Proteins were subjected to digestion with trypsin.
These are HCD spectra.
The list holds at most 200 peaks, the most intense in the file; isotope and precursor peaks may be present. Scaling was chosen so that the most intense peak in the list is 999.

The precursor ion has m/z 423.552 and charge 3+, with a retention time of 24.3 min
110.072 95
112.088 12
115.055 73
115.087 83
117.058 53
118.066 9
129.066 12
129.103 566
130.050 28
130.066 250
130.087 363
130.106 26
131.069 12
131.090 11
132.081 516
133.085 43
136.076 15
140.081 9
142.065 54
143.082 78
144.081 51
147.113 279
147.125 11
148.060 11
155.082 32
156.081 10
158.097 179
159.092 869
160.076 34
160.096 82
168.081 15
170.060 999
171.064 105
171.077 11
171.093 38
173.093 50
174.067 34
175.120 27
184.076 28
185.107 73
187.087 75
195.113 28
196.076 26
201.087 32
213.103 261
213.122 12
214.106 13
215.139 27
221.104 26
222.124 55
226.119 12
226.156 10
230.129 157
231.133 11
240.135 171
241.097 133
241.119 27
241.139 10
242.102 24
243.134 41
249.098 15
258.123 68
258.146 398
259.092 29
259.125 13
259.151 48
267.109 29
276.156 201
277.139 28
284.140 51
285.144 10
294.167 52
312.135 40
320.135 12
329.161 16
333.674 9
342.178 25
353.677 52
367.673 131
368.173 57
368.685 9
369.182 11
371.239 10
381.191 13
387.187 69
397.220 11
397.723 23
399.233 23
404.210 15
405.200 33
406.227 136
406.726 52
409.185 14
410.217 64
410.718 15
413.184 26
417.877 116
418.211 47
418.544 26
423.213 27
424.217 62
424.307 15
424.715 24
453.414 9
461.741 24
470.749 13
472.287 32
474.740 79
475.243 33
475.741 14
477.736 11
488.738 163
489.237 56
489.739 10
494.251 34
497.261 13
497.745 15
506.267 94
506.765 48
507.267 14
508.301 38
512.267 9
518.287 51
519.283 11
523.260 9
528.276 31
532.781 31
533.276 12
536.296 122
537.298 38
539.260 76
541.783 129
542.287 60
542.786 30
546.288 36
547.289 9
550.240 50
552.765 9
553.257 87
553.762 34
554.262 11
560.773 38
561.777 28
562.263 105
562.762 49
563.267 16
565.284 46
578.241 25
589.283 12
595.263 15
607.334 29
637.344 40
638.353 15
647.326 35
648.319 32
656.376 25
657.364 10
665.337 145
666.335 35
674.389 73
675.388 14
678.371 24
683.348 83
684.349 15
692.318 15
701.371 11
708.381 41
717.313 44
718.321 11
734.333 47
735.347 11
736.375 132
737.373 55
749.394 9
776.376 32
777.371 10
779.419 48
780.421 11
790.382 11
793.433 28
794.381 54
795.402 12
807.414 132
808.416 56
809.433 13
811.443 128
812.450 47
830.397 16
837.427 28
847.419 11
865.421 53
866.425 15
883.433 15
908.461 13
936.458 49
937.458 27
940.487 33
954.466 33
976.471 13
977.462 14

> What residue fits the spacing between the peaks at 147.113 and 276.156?
The gap amounts to 129.043; the matching residue is glutamate (E) at residue mass 129.043.

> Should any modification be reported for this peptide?
None to report.

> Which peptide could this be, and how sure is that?
- WAAEHRLEEK (prob. 99%)

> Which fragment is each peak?
immonium H	110.072
immonium R-NH3	112.088
int. AA-CO	115.087
y1-H2O	129.103
y2-NH3++	130.066
y1-NH3	130.087
y1-NH3 13C	131.090
int. AA	143.082
y1	147.113
immonium W	159.092
immonium W 13C	160.096
int. AE-CO	173.093
int. AE	201.087
int. LE-CO	215.139
a2	230.129
a2 13C	231.133
int. LE	243.134
int. EH-H2O	249.098
b2	258.123
y2-H2O	258.146
int. EE	259.092
b2 13C	259.125
y2-H2O 13C	259.151
int. EH	267.109
y2	276.156
int. HR	294.167
b3	329.161
b6-NH3++	367.673
b6-NH3++ 13C	368.173
y3-H2O	387.187
y6-H2O++	397.220
int. RLE	399.233
y3	405.200
y6++	406.227
y6++ 13C	406.726
int. AAEH	409.185
parent-NH3+++	417.877
parent-NH3+++ 13C	418.211
parent-NH3+++ 13C2	418.544
int. EHR	423.213
y7-H2O++	461.741
y7++	470.749
b8-NH3++	488.738
b8-NH3++ 13C	489.237
b8-NH3++ 13C2	489.739
int. AEHR	494.251
y8-H2O++	497.261
y8-NH3++	497.745
y8++	506.267
y8++ 13C	506.765
y8++ 13C2	507.267
y4	518.287
int. RLEE	528.276
y9-H2O++	532.781
y9-NH3++	533.276
int. EHRL	536.296
int. EHRL 13C	537.298
y9++	541.783
y9++ 13C	542.287
y9++ 13C2	542.786
b9-H2O++	552.765
b9-NH3++	553.257
b9-NH3++ 13C	553.762
b9-NH3++ 13C2	554.262
b5	595.263
y5-H2O	656.376
y5-NH3	657.364
y5	674.389
y5 13C	675.388
b6-NH3	734.333
y6-H2O	793.433
y6	811.443
y6 13C	812.450
b7-NH3	847.419
y7	940.487
b8-NH3	976.471

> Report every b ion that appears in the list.
b2, b3 and b5.